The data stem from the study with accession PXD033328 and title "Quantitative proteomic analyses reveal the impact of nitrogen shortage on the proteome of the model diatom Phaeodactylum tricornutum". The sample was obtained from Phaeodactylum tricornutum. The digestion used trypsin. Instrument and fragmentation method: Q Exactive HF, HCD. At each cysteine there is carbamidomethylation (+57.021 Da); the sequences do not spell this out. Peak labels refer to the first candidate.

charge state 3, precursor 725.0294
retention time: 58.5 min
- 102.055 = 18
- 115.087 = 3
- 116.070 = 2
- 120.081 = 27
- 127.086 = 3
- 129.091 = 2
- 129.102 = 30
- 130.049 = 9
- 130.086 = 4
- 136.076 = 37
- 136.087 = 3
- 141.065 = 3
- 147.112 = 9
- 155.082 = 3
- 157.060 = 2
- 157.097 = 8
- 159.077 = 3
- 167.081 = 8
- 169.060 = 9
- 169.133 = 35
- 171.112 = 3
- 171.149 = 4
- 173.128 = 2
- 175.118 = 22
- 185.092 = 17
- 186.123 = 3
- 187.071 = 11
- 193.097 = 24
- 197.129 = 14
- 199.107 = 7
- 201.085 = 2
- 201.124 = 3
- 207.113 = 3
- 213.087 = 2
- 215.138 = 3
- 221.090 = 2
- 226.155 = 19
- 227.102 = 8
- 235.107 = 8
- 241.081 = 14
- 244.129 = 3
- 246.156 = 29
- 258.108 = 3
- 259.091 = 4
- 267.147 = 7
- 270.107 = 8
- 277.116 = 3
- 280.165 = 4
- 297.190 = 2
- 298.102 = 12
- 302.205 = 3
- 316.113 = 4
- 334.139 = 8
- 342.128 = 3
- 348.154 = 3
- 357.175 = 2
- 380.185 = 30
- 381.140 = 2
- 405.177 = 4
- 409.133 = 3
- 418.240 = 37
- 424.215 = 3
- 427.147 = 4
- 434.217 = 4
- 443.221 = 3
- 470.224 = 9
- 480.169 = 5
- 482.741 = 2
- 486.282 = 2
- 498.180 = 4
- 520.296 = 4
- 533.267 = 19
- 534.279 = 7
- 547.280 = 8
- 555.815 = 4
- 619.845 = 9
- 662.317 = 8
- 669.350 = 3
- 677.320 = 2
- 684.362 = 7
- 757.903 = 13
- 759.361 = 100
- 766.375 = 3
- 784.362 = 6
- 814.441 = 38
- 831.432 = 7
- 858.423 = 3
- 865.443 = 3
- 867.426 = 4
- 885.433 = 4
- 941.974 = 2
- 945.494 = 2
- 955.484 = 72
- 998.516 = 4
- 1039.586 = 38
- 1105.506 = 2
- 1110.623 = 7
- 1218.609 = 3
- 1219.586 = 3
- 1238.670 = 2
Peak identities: y1 +R 175.118 | y4 +GSV 418.240 | y5 +D 533.267 | y7 +PE 759.361 | y7^2 380.185 | y8 +V 858.423 | y9 +P 955.484 | b2 +GY 221.090 | b4 +PS 405.177 | b11 1105.506 | a2 193.097 | internal GSV 244.129 | internal PED 342.128 | internal YPS 348.154 | internal IGDA 357.175 | internal PSIGD 470.224 | imm. E 102.055 | imm. Y 136.076
Call: GYPSIGDAKDTIPVPEDGSVR (confidence 0.99)
Modified residues: none
Chemical formula: C94H149N25O34
Calculated monoisotopic mass: 2172.0699 Da
Share of listed intensity explained: 39%
Cleavages seen: 9 of 20
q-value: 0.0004
Species: Phaeodactylum tricornutum